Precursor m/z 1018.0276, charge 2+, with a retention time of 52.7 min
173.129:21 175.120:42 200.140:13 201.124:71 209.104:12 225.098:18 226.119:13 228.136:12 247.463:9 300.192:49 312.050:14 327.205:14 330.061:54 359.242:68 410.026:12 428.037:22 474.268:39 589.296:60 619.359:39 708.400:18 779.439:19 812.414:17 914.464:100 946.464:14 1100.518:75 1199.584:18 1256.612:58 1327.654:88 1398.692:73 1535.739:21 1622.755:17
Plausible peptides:
- SLVLSHAAGVGEPLDDDLAR | 99%
Modifications: none
Formula: C87H143N25O31
Protein's organism: Klebsiella pneumoniae
Order taken from the database: S1-L2, G11-E12, P13-D15, L18-A19
Peak identities:
173.13  a2
175.12  y1
201.12  b2
209.10  int. HA
225.10  int. SH
228.14  int. AGV
300.19  b3
359.24  y3
474.27  y4
589.30  y5
619.36  b6-H2O
708.40  b7
779.44  b8
914.46  y8
1100.52  y10
1199.58  y11
1256.61  y12
1327.65  y13
1398.69  y14
1535.74  y15
1622.76  y16

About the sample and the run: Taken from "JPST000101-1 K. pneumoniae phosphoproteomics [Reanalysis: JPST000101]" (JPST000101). Species sampled: Klebsiella pneumoniae. Sample conditions: extract: phosphopeptide enrichment. Proteolysis: trypsin. MS/MS acquired on TripleTOF 5600.